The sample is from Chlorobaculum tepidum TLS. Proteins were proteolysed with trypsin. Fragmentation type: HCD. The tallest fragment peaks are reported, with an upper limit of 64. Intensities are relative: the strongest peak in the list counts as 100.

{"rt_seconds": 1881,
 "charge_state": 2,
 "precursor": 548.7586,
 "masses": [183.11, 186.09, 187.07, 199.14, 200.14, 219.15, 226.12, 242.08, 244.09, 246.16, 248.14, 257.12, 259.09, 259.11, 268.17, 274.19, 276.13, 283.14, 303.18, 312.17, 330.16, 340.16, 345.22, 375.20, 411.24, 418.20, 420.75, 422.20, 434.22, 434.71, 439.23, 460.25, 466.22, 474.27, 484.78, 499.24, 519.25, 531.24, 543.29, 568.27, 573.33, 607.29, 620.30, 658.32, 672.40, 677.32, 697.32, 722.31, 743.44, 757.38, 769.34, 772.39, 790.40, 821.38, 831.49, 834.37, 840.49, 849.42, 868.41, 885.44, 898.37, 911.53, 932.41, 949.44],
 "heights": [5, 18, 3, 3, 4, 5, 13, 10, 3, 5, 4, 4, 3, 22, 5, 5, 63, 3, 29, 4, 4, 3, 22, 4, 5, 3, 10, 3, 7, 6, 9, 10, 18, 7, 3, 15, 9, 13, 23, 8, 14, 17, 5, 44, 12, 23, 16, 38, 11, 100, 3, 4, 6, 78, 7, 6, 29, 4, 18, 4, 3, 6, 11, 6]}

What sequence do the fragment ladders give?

Taking the precursor at m/z 548.7586 with its charge of 2+, we get a neutral mass of 1095.503 Da.

The y ions, taken from the C-terminus, build up from water plus a proton (19.018):
y2 274.19: +255.17 = possibly R + V
y3 345.22: +71.03 = A
y4 460.25: +115.03 = D
y5 607.29: +147.04 = M(+15.99)
y6 722.31: +115.02 = D
y7 821.38: +99.07 = V
y8 949.44: +128.06 = Q
Last y -> MH+ (whole peptide): 147.07 = F

b series from the N-terminal end, starting value H+ (1.007):
b2 276.13: +275.12 = possibly F + Q, or K + M(+15.99)
b3 375.20: +99.07 = V

Partial sequence: FQVDM[Oxidation]DA{255.17}.

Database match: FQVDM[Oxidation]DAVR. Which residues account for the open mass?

VR weighs 255.170, for the gap of 255.17.
Whole peptide: calculated 1095.502 Da, measured 1095.503.

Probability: 0.99
Fragment matches:
mz,ion
757.38,y7-CH4SO
821.38,y7
276.13,b2
658.32,y6-CH4SO
722.31,y6
543.29,y5-CH4SO
345.22,y3
259.11,b2-NH3
466.22,y8-H2O²⁺
607.29,y5
932.41,y8-NH3
460.25,y4
949.44,y8
274.19,y2
248.14,a2
375.20,b3
885.44,y8-CH4SO